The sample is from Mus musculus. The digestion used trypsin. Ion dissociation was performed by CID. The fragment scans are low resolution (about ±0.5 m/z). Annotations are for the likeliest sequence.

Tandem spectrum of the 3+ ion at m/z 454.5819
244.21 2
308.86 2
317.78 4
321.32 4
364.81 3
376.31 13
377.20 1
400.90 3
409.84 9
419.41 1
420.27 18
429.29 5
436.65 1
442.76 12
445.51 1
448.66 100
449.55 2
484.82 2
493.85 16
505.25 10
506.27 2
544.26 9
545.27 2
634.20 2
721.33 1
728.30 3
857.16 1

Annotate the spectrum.
y1 +K[TMT6plex]: 376.31
y2 +E: 505.25
y3²⁺ +E: 317.78
y4 +S: 721.33
y5²⁺ +P: 409.84
b4: 544.26
b5²⁺ +P: 321.32
b6 +S: 728.30
b6²⁺: 364.81
b7²⁺ +E: 429.29
b7-H2O²⁺: 420.27
b8-H2O²⁺: 484.82
b8²⁺ or y7-H2O²⁺: 493.85
parent-H2O³⁺: 448.66
y1 13C: 377.20
y2 13C: 506.27
b4 13C: 545.27

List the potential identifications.
[TMT6plex]-AGDAPSEEK[TMT6plex] (confidence 0.99)

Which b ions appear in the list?
b4, b5, b6 and b7.

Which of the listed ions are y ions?
y1, y2, y3, y4 and y5.